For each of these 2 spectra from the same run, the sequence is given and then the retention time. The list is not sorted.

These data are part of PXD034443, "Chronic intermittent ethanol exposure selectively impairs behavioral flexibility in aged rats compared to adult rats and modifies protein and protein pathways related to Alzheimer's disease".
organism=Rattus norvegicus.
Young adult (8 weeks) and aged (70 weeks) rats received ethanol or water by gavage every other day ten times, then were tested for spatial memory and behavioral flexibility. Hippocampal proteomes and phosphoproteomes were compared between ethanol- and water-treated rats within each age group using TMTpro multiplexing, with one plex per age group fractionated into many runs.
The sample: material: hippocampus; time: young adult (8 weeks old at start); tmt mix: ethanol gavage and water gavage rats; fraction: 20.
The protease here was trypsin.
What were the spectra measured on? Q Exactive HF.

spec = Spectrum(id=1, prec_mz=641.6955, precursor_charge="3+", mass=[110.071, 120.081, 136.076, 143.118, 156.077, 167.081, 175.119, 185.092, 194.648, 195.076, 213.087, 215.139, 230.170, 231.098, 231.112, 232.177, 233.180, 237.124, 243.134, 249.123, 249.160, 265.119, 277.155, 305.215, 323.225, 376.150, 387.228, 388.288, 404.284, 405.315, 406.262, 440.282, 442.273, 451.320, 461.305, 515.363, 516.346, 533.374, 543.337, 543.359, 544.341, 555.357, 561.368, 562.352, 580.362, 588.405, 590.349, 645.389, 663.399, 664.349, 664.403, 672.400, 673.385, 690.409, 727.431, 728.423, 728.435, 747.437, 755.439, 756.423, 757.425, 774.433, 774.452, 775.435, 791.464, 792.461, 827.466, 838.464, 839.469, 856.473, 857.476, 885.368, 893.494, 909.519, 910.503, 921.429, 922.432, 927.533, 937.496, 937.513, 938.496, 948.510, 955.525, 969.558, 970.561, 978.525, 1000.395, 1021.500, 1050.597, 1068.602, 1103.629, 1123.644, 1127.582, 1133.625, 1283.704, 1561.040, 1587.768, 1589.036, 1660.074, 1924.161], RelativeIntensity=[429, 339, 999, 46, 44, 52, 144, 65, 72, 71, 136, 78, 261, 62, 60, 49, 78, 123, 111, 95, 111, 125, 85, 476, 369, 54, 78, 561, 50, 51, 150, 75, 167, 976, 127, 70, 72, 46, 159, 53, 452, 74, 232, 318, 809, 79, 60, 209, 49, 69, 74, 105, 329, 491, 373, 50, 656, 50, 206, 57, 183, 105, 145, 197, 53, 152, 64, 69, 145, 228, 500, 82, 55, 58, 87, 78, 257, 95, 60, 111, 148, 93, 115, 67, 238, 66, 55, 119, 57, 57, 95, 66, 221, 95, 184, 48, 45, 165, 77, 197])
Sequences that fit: {"QK[TMTpro]ETYLEFEK[TMTpro]": 0.99}
Marked peaks: 120.08 imm(F) | 136.08 imm(Y) | 305.22 whole tag | 387.23 b4-H2O²⁺ | 451.32 y1 | 533.37 a2 | 543.36 b2-H2O | 544.34 b2-NH3 | 561.37 b2 | 562.35 y2-H2O | 580.36 y2 | 645.39 int. K[TMTpro]ET-H2O | 663.40 int. K[TMTpro]ET | 672.40 b3-H2O | 673.39 b3-NH3 | 690.41 b3 | 727.43 y3 | 774.43 b4-NH3 | 791.46 b4 | 838.46 y4-H2O | 856.47 y4 | 937.50 b5-NH3 | 969.56 y5
Retention time: 52.0 min

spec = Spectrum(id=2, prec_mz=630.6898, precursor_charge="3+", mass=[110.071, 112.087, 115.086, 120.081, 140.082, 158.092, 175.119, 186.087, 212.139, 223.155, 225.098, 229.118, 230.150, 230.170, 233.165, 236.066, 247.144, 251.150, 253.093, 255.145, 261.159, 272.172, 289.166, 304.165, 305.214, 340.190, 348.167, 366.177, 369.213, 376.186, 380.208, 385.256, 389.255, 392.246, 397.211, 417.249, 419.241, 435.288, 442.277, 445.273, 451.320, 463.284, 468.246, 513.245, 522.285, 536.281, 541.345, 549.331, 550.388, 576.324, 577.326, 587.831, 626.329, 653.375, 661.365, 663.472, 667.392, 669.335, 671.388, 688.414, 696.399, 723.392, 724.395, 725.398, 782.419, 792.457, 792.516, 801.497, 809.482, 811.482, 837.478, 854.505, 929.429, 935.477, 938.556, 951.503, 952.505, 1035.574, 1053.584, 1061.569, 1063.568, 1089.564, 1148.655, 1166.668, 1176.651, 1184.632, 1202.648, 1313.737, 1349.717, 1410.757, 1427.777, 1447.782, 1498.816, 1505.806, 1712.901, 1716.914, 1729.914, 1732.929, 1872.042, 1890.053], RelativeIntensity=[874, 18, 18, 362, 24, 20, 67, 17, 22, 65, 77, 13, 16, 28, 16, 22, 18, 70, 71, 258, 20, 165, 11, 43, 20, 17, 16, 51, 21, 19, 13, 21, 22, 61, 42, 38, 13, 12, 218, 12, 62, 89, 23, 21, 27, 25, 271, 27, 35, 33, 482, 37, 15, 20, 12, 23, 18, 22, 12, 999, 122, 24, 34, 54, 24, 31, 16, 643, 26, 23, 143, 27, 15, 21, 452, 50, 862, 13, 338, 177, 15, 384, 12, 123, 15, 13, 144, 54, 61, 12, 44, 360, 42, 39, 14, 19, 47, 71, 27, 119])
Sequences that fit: {"[TMTpro]-SANFLDHLFVGIPR": 0.99}
Marked peaks: 110.07 imm(H) | 112.09 imm(R-NH3) | 120.08 imm(F) | 158.09 y1-NH3 | 175.12 y1 | 186.09 int. AN | 223.16 int. HL-CO | 225.10 int. DH-CO | 229.12 int. LD | 233.17 int. FL-CO | 247.14 int. FV | 251.15 int. HL | 253.09 int. DH | 255.15 y2-NH3 | 261.16 int. FL | 272.17 y2 | 304.17 int. FVG | 305.21 whole tag | 366.18 int. LDH | 376.19 int. FLD | 385.26 y3 | 392.25 b1 | 417.25 int. LFVG | 435.29 a2 | 442.28 y4 | 445.27 b2-H2O | 463.28 b2 | 513.25 int. FLDH | 536.28 b7-H2O²⁺ | 541.35 y5 | 549.33 a3 | 577.33 b3 | 671.39 y6-NH3 | 688.41 y6 | 696.40 a4 | 724.40 b4 | 801.50 y7 | 809.48 a5 | 837.48 b5 | 935.48 b6-NH3 | 938.56 y8 | 952.51 b6 | 1035.57 y9-H2O | 1053.58 y9 | 1061.57 a7 | 1089.56 b7 | 1148.66 y10-H2O | 1166.67 y10 | 1184.63 b8-H2O | 1202.65 b8 | 1313.74 y11 | 1349.72 b9 | 1410.76 y12-NH3 | 1427.78 y12 | 1498.82 y13 | 1505.81 b11 | 1890.05 parent
Retention time: 87.9 min